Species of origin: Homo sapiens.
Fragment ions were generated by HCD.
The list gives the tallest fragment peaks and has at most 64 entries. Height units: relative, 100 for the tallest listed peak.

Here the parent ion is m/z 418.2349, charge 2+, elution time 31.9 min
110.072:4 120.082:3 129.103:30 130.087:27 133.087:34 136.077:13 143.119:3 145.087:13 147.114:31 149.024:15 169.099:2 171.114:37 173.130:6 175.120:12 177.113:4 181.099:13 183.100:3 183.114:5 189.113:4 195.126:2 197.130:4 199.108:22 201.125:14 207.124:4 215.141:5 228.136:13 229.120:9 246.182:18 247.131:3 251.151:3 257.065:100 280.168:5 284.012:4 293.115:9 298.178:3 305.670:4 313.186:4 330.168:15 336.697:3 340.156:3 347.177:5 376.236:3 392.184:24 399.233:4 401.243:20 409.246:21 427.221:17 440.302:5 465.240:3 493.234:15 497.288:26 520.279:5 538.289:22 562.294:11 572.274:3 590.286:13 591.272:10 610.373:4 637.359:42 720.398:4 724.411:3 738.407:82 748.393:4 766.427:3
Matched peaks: 147.114 = y1, 246.182 = y2, 409.246 = y3, 538.289 = y4, 637.359 = y5, 738.407 = y6, 199.108 = b2, 298.178 = b3, 427.221 = b4, 590.286 = b5, 129.103 = y1-H2O, 130.087 = y1-NH3, 520.279 = y4-H2O, 720.398 = y6-H2O, 181.099 = b2-H2O, 280.168 = b3-H2O, 572.274 = b5-H2O, 171.114 = a2, 562.294 = a5, 173.130 = int. TV-CO, 183.114 = int. TV-H2O, 201.125 = int. TV, 229.120 = int. VE, 293.115 = int. EY, 330.168 = int. TVE, 392.184 = int. VEY, 493.234 = int. TVEY, 136.077 = imm. Y
Matches:
1. PTVEYVK (0.99)
Modifications: none
Theoretical neutral mass: 834.4487 Da
Error: +7.8 ppm
Intensity explained: 61%
Protein: Breast cancer anti-estrogen resistance protein 3 (BCAR3, O75815)
Organism: Homo sapiens
Order not fixed by the main ion series: none